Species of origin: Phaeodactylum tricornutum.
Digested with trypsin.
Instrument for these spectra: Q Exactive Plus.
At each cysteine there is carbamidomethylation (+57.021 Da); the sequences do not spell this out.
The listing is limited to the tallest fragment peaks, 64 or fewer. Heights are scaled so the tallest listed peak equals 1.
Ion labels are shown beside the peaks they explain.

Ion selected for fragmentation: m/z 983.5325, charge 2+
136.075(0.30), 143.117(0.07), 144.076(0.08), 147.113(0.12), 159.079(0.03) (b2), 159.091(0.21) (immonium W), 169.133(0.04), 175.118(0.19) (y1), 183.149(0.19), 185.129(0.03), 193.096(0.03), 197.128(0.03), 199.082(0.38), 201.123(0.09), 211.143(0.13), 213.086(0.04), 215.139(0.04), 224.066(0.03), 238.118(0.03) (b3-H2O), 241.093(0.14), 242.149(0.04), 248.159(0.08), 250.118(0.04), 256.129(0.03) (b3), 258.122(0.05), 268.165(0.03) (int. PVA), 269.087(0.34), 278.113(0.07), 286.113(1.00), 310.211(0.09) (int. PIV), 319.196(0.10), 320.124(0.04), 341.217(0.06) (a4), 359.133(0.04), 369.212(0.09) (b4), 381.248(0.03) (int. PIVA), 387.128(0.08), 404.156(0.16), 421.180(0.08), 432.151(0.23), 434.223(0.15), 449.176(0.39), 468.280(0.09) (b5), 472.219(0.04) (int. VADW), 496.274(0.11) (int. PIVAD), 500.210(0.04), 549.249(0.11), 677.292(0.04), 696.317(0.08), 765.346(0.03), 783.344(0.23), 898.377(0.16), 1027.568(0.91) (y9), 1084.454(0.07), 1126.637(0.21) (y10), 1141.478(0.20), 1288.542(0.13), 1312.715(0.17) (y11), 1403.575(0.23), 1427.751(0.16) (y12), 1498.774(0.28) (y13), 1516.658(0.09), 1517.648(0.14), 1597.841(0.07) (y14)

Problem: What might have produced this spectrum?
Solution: ASPIVADWVPVAQLCLAR
Est. probability: 99%

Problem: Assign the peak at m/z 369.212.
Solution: m/z 369.212 represents b4, namely the first 4 residues (ASPI), charge 1+.